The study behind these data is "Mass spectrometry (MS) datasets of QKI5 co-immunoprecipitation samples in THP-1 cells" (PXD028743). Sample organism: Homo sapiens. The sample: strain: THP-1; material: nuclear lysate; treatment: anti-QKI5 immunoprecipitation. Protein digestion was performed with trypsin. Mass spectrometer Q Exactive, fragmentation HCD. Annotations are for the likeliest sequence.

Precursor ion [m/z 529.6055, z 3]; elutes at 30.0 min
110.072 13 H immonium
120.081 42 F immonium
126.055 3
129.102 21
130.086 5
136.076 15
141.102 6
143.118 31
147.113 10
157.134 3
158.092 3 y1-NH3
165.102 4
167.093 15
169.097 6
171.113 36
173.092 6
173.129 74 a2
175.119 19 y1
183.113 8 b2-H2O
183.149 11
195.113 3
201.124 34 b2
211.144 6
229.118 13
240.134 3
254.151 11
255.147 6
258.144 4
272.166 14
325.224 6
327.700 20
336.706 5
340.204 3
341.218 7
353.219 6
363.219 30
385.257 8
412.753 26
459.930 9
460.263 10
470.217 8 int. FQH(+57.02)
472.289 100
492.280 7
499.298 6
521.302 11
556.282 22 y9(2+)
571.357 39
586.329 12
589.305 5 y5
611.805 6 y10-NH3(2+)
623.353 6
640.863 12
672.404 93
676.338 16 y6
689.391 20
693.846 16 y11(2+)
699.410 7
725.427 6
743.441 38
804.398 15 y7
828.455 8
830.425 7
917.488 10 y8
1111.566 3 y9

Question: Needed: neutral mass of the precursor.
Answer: 1585.795 Da [(m/z − 1.00728) × 3].

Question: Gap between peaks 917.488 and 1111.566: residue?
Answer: Measured gap 194.078 versus residue mass 194.080: a match to histidine (H) with carbamidomethylation.

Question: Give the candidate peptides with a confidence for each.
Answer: {"SIFQH(+57.02)IQSAQSQR": "90%"}

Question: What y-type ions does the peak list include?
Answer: y1, y5, y6, y7, y8, y9 and y11.

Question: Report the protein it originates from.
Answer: Thyroid hormone receptor-associated protein 3 (THRAP3, Q9Y2W1), residues 609 to 621.

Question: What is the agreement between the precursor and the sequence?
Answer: The calculated m/z is 529.6060, so the error is -0.9 ppm.